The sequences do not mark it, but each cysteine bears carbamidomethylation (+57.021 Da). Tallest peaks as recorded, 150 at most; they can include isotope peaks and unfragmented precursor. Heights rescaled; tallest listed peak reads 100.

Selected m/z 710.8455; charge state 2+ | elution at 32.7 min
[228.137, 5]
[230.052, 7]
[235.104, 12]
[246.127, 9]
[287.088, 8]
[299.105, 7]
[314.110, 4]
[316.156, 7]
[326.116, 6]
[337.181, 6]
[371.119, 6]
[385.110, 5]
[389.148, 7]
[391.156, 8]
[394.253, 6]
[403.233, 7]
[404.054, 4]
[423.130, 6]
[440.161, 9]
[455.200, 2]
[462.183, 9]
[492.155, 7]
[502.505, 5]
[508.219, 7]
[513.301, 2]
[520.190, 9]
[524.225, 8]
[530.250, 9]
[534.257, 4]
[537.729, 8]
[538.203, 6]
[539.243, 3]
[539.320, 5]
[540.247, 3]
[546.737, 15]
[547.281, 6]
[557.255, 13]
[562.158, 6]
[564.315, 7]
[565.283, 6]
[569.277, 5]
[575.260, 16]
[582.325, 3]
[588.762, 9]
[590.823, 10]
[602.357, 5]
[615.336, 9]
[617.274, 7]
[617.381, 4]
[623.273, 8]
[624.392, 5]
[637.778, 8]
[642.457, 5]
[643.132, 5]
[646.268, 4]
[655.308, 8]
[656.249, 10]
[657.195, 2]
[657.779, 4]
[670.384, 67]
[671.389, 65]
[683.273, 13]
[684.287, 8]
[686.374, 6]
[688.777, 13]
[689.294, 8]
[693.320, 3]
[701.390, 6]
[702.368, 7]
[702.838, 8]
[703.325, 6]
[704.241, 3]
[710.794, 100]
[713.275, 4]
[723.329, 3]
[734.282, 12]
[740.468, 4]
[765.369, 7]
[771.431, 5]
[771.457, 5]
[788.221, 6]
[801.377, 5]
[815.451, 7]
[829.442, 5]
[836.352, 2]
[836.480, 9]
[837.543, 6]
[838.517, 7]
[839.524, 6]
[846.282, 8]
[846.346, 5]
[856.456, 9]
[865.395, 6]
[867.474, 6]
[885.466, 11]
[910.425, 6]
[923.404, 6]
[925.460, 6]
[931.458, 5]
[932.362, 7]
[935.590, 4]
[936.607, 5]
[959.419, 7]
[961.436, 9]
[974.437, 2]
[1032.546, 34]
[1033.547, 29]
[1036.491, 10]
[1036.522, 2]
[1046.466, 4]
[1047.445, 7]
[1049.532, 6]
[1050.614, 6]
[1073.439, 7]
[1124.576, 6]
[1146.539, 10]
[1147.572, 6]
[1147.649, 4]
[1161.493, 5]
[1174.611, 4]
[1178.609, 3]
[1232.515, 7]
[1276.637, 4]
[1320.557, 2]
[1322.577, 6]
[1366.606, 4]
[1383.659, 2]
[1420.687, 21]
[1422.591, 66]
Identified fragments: y6 (670.384) | y9 (1032.546) | y9 isotope (1033.547) | precursor (1420.687) | b6-NH3 (734.282) | y8 (885.466) | a2 (246.127) | y3 (403.233) | b3 (389.148) | y10 (1147.572) | y10-H2O^2 (565.283) | y8-H2O (867.474) | y7 (771.431)
Top candidate: LCDFNTPAVIDR, 0.99
Modified residues: only the fixed ones
Molecular formula: C61H97N17O20S
Error: -3.7 ppm
Share of listed intensity explained: 19%
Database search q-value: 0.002
Taxon: Caulobacter vibrioides
Neutral mass: 1419.676 Da
Specificity: one end was not made by the enzyme
Order not shown by the fragments: L1-C2, P7-V9, I10-R12

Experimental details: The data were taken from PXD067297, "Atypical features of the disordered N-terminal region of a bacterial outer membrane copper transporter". Species sampled: Caulobacter vibrioides NA1000. Sample conditions: strain: NA1000; medium: PYE. Proteolytic enzyme: trypsin. Spectra were acquired on timsTOF Pro.